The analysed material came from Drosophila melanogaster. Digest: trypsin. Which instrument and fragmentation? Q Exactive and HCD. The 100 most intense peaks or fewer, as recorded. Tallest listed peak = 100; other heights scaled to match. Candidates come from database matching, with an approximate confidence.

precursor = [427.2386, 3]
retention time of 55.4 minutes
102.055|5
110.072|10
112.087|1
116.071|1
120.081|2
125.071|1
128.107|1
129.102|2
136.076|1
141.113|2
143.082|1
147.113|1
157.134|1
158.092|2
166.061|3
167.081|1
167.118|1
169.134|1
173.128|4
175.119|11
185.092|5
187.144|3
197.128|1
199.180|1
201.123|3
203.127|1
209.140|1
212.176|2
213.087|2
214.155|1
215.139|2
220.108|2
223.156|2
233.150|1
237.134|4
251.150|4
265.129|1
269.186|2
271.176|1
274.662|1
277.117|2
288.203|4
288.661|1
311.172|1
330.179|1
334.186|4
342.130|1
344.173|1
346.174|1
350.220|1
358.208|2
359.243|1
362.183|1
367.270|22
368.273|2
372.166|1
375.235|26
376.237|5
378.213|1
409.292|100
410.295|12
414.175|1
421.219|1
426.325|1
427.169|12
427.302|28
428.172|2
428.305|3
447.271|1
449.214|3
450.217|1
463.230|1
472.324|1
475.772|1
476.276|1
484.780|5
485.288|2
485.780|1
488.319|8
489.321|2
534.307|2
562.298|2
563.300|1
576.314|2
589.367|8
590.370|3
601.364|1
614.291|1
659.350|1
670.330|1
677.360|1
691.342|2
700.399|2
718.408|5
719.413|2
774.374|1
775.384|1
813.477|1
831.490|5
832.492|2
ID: DPVHLETLSIR, probability 99%
PTMs: none; Elemental formula: C56H94N16O18; Explained intensity: 35%; Cleavages seen: 9 of 10; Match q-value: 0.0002; Observed mass: 1278.694 Da; Stretches of unproven order: D1-P2
Matched peaks:
102.055,Imm-E
110.072,Imm-H
112.087,Imm-R-NH3
158.092,y1-NH3
175.119,y1
185.092,a2
213.087,b2
271.176,y2-NH3
288.203,y2
334.186,PVH internal
346.174,b6++
350.220,VHL internal
358.208,y3-NH3
375.235,y3
376.237,y3 isotope
421.219,a4
447.271,PVHL internal
449.214,b4
450.217,b4 isotope
475.772,y8-H2O++
476.276,y8-H2O++ isotope
484.780,y8++
488.319,y4
489.321,y4 isotope
534.307,a5
562.298,b5
563.300,b5 isotope
576.314,PVHLE internal
589.367,y5
590.370,y5 isotope
677.360,PVHLET internal
691.342,b6
700.399,y6-H2O
718.408,y6
719.413,y6 isotope
774.374,b7-H2O
775.384,b7-H2O isotope
813.477,y7-H2O
831.490,y7
832.492,y7 isotope